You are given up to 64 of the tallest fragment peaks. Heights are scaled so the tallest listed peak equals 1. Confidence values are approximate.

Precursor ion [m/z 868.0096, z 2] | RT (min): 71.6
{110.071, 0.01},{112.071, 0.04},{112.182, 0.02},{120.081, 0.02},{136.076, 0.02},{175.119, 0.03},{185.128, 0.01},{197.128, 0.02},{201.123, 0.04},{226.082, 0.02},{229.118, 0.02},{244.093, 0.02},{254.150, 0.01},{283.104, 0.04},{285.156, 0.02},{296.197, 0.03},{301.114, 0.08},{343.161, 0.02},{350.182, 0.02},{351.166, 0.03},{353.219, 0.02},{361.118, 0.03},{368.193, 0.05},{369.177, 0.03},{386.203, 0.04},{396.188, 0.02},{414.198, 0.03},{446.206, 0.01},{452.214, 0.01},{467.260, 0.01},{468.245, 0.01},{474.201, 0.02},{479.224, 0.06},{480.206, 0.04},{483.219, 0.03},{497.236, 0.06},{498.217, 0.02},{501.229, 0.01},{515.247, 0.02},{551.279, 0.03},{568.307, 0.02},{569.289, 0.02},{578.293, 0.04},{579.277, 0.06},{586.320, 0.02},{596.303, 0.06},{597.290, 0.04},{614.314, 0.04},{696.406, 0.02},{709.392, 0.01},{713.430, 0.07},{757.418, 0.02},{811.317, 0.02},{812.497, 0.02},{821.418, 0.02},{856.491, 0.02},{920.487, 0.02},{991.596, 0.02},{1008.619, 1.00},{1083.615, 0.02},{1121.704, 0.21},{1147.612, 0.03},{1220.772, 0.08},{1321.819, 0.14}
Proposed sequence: ENGITVIPVVPSVALAR, probability 0.99
Modifications: none | Formula: C78H135N21O23 | Matched intensity: 72% | Cleavages seen: 9 of 16 | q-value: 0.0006 | Source protein: Probable nitronate monooxygenase (fabK, A0A857DJP4) | Protein positions: 109-125 | Neutral mass: 1734.005 Da | Stretches of unproven order: E1-N2, P8-V9, P11-A16
Explained peaks:
y1	175.119
int(AL)	185.128
int(PV)	197.128
int(TV)	201.123
b2-H2O	226.082
b2	244.093
b3-H2O	283.104
int(NGI)	285.156
int(PVV)	296.197
b3	301.114
a4	386.203
b4-H2O	396.188
b4	414.198
b5-H2O	497.236
b5-NH3	498.217
b5	515.247
a6	586.320
b6-H2O	596.303
b6-NH3	597.290
b6	614.314
y7-NH3	696.406
b7-H2O	709.392
y7	713.430
y8	812.497
y10-NH3	991.596
y10	1008.619
y11	1121.704
y12	1220.772
y13	1321.819

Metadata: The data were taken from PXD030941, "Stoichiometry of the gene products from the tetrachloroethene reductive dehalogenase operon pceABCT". The material is from Dehalobacter restrictus. Protease used: trypsin. Mass spectrometer Orbitrap Exploris 480, fragmentation HCD.